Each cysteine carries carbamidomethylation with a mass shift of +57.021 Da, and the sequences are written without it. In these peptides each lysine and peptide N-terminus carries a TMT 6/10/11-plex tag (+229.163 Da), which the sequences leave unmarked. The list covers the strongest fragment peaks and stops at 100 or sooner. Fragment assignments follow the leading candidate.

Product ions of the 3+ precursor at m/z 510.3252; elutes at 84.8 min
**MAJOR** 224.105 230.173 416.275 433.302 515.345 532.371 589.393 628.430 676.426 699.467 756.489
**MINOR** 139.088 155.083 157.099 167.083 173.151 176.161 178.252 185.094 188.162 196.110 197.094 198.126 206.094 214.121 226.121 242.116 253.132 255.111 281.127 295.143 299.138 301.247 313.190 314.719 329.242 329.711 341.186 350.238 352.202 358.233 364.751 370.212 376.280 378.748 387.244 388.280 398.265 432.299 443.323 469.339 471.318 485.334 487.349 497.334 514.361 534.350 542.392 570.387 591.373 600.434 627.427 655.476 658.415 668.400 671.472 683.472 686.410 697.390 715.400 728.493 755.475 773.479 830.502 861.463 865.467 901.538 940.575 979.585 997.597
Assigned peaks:
mz,ion
155.08,internal-GP
157.10,internal-GV
167.08,internal-PS-H2O
185.09,internal-PS
214.12,internal-GVG
224.11,internal-GPS-H2O
226.12,internal-AGP
230.17,intact tag
242.12,internal-GPS
299.14,internal-GPSG
301.25,a1
329.24,b1
329.71,y5-H2O++
341.19,internal-PSGV
376.28,y1
387.24,y6++
388.28,a2
398.27,b2-H2O
416.28,b2
433.30,y2
487.35,a3
497.33,b3-H2O
514.36,y3-H2O
515.35,b3
532.37,y3
589.39,y4
600.43,a4
628.43,b4
658.42,y5-H2O
671.47,a5
676.43,y5
699.47,b5
728.49,a6
755.48,y6-H2O
756.49,b6
773.48,y6
830.50,y7
901.54,y8
940.58,b8
979.59,b9-H2O
997.60,b9
Candidates:
#1 VSVLAGPSGVGK	0.99
Mods: only the fixed ones
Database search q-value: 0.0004
Protein's organism: Desulfitobacterium hafniense
Observed mass: 1527.954 Da
Order taken from the database: none

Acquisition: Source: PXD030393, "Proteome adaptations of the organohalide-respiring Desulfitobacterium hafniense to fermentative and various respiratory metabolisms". The origin of the sample is Desulfitobacterium hafniense DCB-2. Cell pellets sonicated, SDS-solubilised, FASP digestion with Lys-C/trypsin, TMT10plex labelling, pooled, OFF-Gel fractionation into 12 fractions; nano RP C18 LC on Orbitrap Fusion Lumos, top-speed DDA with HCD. The sample: strain: DCB-2; material: cells; extract: OFF-Gel peptide fraction; fraction: 12. Digestion was done with trypsin. Instrument = Orbitrap Fusion Lumos; fragmentation = HCD.